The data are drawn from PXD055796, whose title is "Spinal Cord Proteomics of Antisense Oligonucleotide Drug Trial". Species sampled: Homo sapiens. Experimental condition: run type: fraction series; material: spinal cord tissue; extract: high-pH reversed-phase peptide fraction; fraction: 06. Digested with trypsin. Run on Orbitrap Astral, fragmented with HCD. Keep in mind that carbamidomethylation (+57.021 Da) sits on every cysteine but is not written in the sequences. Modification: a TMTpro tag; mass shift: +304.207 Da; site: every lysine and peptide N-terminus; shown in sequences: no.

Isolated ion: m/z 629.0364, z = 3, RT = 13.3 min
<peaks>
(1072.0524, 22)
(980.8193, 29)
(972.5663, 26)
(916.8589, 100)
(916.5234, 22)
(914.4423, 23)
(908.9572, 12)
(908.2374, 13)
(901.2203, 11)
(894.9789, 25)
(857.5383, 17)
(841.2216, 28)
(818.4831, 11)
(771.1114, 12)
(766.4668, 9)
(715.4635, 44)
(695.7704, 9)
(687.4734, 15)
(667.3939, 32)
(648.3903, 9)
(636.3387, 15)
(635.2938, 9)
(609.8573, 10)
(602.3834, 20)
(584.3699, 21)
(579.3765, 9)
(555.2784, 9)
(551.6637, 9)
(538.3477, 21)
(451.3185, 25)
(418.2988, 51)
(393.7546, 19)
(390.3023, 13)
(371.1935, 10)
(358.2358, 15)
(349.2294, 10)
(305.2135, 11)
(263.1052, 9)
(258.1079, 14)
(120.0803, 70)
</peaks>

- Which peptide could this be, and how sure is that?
  LPSLAADFVESK
Estimated probability: 99%

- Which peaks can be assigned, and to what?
  imm F = 120.0803, b1 = 418.2988, b4 = 715.4635, y3 = 667.3939, b7 = 972.5663, y1 = 451.3185, y2 = 538.3477, b3-H2O = 584.3699, b3 = 602.3834, b6 = 857.5383, a4 = 687.4734, AAD internal = 258.1079, a1 = 390.3023, intact tag = 305.2135, LAAD internal = 371.1935, PSLAAD internal = 555.2784, y4 = 766.4668

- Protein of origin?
  Albumin (ALB, P02768), residues 326 to 337.

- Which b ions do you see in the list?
  b1, b3, b4, b6 and b7.

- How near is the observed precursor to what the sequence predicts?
  Error in ppm: +1.1 (calculated m/z 629.0357).